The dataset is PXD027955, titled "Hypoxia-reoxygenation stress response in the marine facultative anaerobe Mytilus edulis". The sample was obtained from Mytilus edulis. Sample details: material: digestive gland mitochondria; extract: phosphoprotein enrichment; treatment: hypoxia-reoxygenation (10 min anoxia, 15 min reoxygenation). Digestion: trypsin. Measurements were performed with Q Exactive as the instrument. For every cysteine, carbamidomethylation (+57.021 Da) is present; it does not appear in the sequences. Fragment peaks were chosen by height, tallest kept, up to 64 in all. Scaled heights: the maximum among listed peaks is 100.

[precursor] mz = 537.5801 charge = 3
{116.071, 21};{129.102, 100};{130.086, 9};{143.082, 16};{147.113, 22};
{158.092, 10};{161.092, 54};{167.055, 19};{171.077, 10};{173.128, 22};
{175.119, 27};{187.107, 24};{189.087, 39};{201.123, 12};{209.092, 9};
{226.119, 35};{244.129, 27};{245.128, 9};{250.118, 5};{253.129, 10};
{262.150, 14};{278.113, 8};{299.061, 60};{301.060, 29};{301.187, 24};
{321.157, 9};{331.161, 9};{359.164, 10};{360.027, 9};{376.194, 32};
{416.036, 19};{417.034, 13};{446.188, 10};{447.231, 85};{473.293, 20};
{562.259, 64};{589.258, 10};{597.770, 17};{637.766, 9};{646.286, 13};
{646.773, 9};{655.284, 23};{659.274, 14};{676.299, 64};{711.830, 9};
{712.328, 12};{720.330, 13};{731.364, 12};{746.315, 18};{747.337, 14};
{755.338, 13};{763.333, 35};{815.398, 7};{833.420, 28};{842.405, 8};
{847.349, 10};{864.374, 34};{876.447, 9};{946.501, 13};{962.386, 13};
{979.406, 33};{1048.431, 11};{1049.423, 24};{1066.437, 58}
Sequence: TSIDKSDTSNDANSR, 0.99
PTMs: none
Molecular formula: C61H103N21O30
Precursor mass error: +0.3 ppm
Intensity explained: 57%
Backbone bonds with an ion: 14 of 14
Species: Mytilus edulis
Precursor neutral mass: 1609.718 Da
Peak assignments:
y1+	175.119
y2+	262.150
y3+	376.194
y4+	447.231
y5+	562.259
y6+	676.299
y7+	763.333
y8+	864.374
y9+	979.406
y10+	1066.437
y11++	597.770
y12++	655.284
y13++	711.830
y14++	755.338
b2+	189.087
y1-NH3+	158.092
y3-NH3+	359.164
y6-NH3+	659.274
y8-NH3+	847.349
y9-NH3+	962.386
y10-H2O+	1048.431
y10-NH3+	1049.423
y11-NH3++	589.258
y12-NH3++	646.773
b2-H2O+	171.077
a2+	161.092
internal SI-CO	173.128
internal SI	201.123
internal DK	244.129
internal DKS	331.161
internal DKSD	446.188
y13++ 13C	712.328